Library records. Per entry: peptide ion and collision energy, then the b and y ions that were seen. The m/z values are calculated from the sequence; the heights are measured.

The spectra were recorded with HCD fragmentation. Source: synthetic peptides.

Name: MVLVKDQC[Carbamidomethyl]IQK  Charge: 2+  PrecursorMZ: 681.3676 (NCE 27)
147.1128 [133] [y(1)] 231.1162 [799] [b(2)]
275.1714 [200] [y(2)] 344.2002 [866] [b(3)]
443.2686 [200] [b(4)] 460.2369 [200] [y(7)^2]
509.7711 [200] [y(8)^2] 548.2861 [67] [y(4)]
566.3132 [932] [y(9)^2] 615.8474 [266] [y(10)^2]
676.3447 [200] [y(5)] 686.3906 [133] [b(6)]
791.3716 [599] [y(6)] 919.4666 [999] [y(7)]
974.4798 [67] [b(8)] 1018.5350 [666] [y(8)]
1087.5638 [133] [b(9)] 1131.6190 [533] [y(9)]
1215.6224 [67] [b(10)]

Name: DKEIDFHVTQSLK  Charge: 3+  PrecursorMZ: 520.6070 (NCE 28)
147.1128 [180] [y(1)] 244.1292 [140] [b(2)]
260.1969 [50] [y(2)] 347.2289 [50] [y(3)]
373.1718 [140] [b(3)] 406.7349 [250] [y(7)^2]
443.2087 [250] [b(7)^2] 475.2875 [30] [y(4)]
480.2691 [999] [y(8)^2] 486.2558 [90] [b(4)]
492.7429 [60] [b(8)^2] 537.7825 [170] [y(9)^2]
543.2667 [20] [b(9)^2] 576.3351 [380] [y(5)]
594.3246 [360] [y(10)^2] 601.2828 [370] [b(5)]
607.2960 [30] [b(10)^2] 650.8120 [140] [b(11)^2]
658.8459 [849] [y(11)^2] 675.4036 [509] [y(6)]
707.3541 [20] [b(12)^2] 748.3512 [90] [b(6)]
812.4625 [90] [y(7)] 885.4101 [40] [b(7)]
959.5309 [30] [y(8)] 1074.5579 [40] [y(9)]

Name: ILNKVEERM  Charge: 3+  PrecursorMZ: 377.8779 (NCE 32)
150.0583 [10] [y(1)] 227.1754 [30] [b(2)]
306.1594 [80] [y(2)] 396.2076 [210] [y(6)^2]
435.2020 [280] [y(3)] 453.2291 [220] [y(7)^2]
509.7711 [100] [y(8)^2] 564.2446 [769] [y(4)]
663.3130 [999] [y(5)] 791.4080 [320] [y(6)]
905.4509 [90] [y(7)]

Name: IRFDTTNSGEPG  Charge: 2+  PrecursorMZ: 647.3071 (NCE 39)
173.0921 [999] [y(2)] 270.1924 [30] [b(2)]
417.2609 [10] [b(3)] 532.2878 [140] [b(4)]
633.3355 [30] [b(5)] 734.3832 [20] [b(6)]
848.4261 [40] [b(7)] 935.4581 [10] [b(8)]
992.4796 [70] [b(9)] 1121.5222 [130] [b(10)]

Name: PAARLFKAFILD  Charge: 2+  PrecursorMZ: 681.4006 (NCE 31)
134.0448 [10] [y(1)] 169.0972 [70] [b(2)]
240.1343 [20] [b(3)] 247.1288 [210] [y(2)]
328.6976 [20] [b(6)^2] 360.2129 [30] [y(3)]
392.7451 [100] [b(7)^2] 396.2354 [80] [b(4)]
428.2636 [200] [b(8)^2] 501.7978 [679] [b(9)^2]
509.3195 [70] [b(5)] 558.3398 [999] [b(10)^2]
597.3557 [20] [y(10)^2] 614.8819 [270] [b(11)^2]
656.3879 [260] [b(6)] 706.4134 [30] [y(6)]
784.4828 [320] [b(7)] 855.5200 [260] [b(8)]
1002.5883 [320] [b(9)] 1115.6724 [180] [b(10)]
1264.7412 [20] [y(11)]

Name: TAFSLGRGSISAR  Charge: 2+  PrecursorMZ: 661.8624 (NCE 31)
173.0921 [568] [b(2)] 175.1190 [999] [y(1)]
246.1561 [79] [y(2)] 320.1605 [159] [b(3)]
333.1881 [136] [y(3)] 373.7170 [23] [y(7)^2]
402.2278 [45] [y(8)^2] 407.1925 [148] [b(4)]
446.2722 [79] [y(4)] 458.7698 [68] [y(9)^2]
502.2858 [114] [y(10)^2] 533.3042 [68] [y(5)]
539.2880 [34] [b(11)^2] 575.8200 [114] [y(11)^2]
590.3256 [477] [y(6)] 611.3386 [125] [y(12)^2]
733.3992 [114] [b(7)] 790.4206 [57] [b(8)]
803.4482 [34] [y(8)] 877.4526 [91] [b(9)]
990.5367 [136] [b(10)] 1077.5687 [114] [b(11)]
1148.6058 [307] [b(12)] 1150.6327 [68] [y(11)]

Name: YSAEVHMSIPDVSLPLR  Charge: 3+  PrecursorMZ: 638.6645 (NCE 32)
175.1190 [140] [y(1)] 193.1315 [40] [y(3)^2]
249.6736 [10] [y(4)^2] 251.1026 [170] [b(2)]
288.2030 [20] [y(2)] 344.1585 [30] [b(6)^2]
385.2558 [559] [y(3)] 409.6787 [20] [b(7)^2]
448.7636 [619] [y(8)^2] 453.1947 [70] [b(8)^2]
498.3398 [230] [y(4)] 585.3719 [999] [y(5)]
615.7766 [10] [b(11)^2] 682.8714 [120] [y(12)^2]
684.4403 [669] [y(6)] 687.3097 [160] [b(6)]
732.4056 [20] [y(13)^2] 796.9269 [10] [y(14)^2]
799.4672 [519] [y(7)] 818.3502 [150] [b(7)]
832.4454 [80] [y(15)^2] 875.9614 [100] [y(16)^2]
896.5200 [959] [y(8)] 905.3822 [290] [b(8)]
1009.6041 [50] [y(9)] 1018.4662 [190] [b(9)]
1096.6361 [140] [y(10)] 1227.6765 [100] [y(11)]
1230.5459 [90] [b(11)] 1364.7355 [30] [y(12)]